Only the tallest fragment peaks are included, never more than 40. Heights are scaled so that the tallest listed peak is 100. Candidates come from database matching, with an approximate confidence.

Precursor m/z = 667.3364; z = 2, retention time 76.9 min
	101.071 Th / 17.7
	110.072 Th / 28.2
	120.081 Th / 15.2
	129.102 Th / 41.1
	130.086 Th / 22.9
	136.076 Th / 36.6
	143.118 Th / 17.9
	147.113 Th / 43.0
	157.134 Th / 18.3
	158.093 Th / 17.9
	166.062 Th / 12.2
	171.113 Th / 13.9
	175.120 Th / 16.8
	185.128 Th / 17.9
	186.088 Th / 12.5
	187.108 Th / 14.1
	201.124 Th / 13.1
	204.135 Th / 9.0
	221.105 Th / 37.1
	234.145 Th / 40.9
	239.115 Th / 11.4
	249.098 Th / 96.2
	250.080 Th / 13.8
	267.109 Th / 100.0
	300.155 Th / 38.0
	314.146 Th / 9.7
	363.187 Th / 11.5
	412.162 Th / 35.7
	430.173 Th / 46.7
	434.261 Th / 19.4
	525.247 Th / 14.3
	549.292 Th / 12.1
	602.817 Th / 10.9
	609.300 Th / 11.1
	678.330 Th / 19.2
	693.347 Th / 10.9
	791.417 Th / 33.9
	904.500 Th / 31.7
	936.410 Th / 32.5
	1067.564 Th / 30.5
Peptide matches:
1. EHYLLEDSLSK (secure, 99%)
Modifications: none
Theoretical neutral mass: 1332.6561 Da
Precursor mass error: +1.6 ppm
Matched intensity: 66%
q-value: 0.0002
Taxon: Caenorhabditis elegans
Neutral mass: 1332.658 Da
Assigned peaks:
b2+	267.109
b2-H2O+	249.098
b3+	430.173
y1+	147.113
y1-H2O+	129.102
y2+	234.145
Y immonium	136.076
b3-H2O+	412.162
y7+	791.417
y8+	904.500
y9+	1067.564
H immonium	110.072
y1-NH3+	130.086
y4+	434.261
y6+	678.330
b4-H2O+	525.247
int. SL	201.124
y5+	549.292
a2+	239.115
y10++	602.817

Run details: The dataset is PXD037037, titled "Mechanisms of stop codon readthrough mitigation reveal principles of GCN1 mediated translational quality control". The study's record names Caenorhabditis elegans and Homo sapiens. The digestion used trypsin. These are HCD spectra acquired on Q Exactive HF.